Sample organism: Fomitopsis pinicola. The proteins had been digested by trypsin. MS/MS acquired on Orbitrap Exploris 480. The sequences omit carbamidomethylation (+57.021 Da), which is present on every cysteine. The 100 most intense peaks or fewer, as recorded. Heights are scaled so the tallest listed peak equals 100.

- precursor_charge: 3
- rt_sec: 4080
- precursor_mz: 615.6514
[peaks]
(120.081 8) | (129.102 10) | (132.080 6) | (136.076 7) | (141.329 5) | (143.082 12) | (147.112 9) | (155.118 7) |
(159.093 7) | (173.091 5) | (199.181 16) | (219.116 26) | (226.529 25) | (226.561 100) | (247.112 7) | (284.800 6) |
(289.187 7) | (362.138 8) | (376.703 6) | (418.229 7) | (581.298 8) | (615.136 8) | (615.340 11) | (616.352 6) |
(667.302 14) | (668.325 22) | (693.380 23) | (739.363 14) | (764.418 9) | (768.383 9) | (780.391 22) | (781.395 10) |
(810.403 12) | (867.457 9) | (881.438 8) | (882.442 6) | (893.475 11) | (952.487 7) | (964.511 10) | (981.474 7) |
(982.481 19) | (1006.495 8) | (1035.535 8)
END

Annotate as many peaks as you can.
147.11: y1, 289.19: y3, 418.23: y4, 581.30: y5, 668.33: y6, 739.36: y7, 810.40: y8, 881.44: y9, 952.49: y10, 667.30: b6, 780.39: b7, 893.48: b8, 964.51: b9, 1035.54: b10, 129.10: y1-H2O, 173.09: a2, 136.08: immonium Y, 781.40: b7 M+1, 882.44: y9 M+1

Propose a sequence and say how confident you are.
AELSHELIAAAASYEAAK
How sure: 0.99

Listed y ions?
y1, y3, y4, y5, y6, y7, y8, y9 and y10.